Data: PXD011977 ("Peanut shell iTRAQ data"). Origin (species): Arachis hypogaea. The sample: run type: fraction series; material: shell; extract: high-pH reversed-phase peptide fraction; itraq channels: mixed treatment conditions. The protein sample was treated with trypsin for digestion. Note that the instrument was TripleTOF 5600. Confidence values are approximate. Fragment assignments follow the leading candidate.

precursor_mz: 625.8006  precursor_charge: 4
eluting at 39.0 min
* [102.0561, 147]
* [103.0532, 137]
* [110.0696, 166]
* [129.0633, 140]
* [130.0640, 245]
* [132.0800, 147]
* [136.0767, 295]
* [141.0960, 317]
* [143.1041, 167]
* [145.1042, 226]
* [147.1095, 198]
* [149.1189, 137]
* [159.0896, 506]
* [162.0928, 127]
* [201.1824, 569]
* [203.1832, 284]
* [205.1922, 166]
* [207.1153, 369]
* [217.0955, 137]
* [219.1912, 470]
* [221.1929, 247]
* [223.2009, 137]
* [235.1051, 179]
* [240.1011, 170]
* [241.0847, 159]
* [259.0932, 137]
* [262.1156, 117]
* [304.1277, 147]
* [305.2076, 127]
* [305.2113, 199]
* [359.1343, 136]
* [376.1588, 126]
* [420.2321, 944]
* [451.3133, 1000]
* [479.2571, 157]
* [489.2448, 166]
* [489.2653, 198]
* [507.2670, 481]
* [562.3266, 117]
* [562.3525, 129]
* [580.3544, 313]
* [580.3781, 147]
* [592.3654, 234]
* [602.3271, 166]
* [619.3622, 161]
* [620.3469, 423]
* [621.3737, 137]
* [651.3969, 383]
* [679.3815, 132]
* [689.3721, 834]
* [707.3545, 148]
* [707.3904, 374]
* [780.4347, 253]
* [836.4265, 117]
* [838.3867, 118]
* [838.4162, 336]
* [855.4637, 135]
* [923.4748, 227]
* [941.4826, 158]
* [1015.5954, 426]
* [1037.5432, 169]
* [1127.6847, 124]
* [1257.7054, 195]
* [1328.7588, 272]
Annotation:
451.3133: y1 +K(itraq8)
580.3544: y2 +E
651.3969: y3 +A
780.4347: y4 +E
1037.5432: y6 +EQ
420.2321: b1 +(itraq8)-D
507.2670: b2 +S
620.3469: b3 +L
707.3904: b4 +S
941.4826: b6 +FS
562.3525: y2-H2O
489.2653: b2-H2O
602.3271: b3-H2O
689.3721: b4-H2O
836.4265: b5-H2O
923.4748: b6-H2O
592.3654: a3
679.3815: a4
376.1588: FNN internal
102.0561: immonium E
305.2113: tag ion
Top candidate: (itraq8)-DSLSFSFNNFEQEAEK(itraq8)
Assignment confidence: near certain, 99%
Could also be: none
Theoretical neutral mass: 2499.2379 Da | Matched intensity: 44% | Bonds covered: 10 of 15 | From protein: Legume lectin domain-containing protein (Ahy_A09g041451, A0A445BCT0) | Protein positions: 26-41 | Termini: one end was not made by the enzyme | Residues whose order the peaks leave open: F5-S6, F7-F10, E11-Q12